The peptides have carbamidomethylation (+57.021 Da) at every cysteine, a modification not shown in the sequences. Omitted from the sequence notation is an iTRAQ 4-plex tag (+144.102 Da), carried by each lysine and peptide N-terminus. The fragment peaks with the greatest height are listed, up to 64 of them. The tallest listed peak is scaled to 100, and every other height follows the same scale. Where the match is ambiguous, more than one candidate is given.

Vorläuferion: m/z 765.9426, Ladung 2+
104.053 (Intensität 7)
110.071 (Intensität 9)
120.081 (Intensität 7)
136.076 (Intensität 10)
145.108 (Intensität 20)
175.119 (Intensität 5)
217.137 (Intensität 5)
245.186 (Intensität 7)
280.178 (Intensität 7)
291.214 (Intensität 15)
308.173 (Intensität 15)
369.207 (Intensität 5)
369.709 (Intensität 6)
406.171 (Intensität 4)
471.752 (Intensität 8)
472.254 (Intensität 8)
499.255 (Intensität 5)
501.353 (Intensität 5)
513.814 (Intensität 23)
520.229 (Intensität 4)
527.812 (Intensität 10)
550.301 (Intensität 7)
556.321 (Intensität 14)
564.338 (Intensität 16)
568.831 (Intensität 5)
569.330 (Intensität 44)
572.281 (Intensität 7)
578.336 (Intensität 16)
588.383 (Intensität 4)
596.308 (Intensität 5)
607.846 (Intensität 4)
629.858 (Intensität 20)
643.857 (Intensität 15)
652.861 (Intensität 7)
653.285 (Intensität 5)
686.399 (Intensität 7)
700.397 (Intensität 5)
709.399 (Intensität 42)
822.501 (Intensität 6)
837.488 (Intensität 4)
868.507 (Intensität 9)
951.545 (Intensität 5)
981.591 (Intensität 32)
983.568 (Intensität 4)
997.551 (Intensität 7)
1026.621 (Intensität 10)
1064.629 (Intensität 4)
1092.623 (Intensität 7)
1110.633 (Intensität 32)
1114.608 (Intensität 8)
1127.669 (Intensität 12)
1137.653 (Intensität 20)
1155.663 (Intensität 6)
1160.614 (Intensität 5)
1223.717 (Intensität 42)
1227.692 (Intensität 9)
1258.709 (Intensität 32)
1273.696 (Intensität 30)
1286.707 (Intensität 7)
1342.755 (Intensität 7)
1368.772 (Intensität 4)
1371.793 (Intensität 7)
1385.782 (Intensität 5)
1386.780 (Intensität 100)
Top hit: unassigned
Observed mass: 1529.871 Da

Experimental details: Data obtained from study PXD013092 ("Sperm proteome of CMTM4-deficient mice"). The biological source of the sample is Mus musculus. The sample: material: sperm; itraq mix: Cmtm4 knockout and wild type. The digestion used trypsin. The spectra were recorded on Q Exactive.